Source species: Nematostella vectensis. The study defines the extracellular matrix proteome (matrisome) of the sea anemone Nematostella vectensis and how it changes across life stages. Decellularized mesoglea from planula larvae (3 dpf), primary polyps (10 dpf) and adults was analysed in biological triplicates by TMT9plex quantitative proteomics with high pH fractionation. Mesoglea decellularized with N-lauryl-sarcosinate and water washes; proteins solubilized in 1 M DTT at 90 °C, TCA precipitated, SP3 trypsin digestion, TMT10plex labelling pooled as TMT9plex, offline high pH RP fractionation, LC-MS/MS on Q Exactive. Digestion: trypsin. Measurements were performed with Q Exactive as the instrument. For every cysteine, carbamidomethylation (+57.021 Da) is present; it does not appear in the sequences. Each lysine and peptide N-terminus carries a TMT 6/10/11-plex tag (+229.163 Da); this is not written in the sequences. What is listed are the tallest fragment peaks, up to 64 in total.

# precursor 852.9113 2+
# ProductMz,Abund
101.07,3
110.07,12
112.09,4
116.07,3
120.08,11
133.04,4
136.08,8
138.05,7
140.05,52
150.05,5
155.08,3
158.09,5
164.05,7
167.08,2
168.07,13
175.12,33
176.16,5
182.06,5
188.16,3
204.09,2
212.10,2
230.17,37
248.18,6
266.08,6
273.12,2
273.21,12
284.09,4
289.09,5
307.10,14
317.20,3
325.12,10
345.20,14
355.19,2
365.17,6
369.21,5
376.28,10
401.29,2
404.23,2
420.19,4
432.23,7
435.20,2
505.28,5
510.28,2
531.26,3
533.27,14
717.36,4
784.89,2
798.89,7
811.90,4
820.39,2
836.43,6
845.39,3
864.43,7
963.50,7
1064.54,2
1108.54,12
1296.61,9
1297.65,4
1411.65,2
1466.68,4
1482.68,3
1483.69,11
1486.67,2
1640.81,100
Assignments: 230.17 [tag ion]; 175.12 [y1]; 345.20 [b1]; 533.27 [b3]; 1108.54 [y10-CH4SO]; 120.08 [imm. F]; 1296.61 [y12-CH4SO]; 432.23 [b2]; 963.50 [b7]; 864.43 [b6]; 836.43 [a6]; 505.28 [a3]; 158.09 [y1-NH3]; 112.09 [imm. R-NH3]; 717.36 [b5]; 420.19 [y3-NH3]; 317.20 [a1]; 404.23 [a2]; 273.12 [y2-NH3]; 1064.54 [b8]
Peptide call: DSTPSFVTGM[Oxidation]FDR
Match probability: 0.99
Calculated monoisotopic mass: 1703.8028 Da
Error: +3.1 ppm
Intensity explained: 34%
Bonds covered: 8 of 12
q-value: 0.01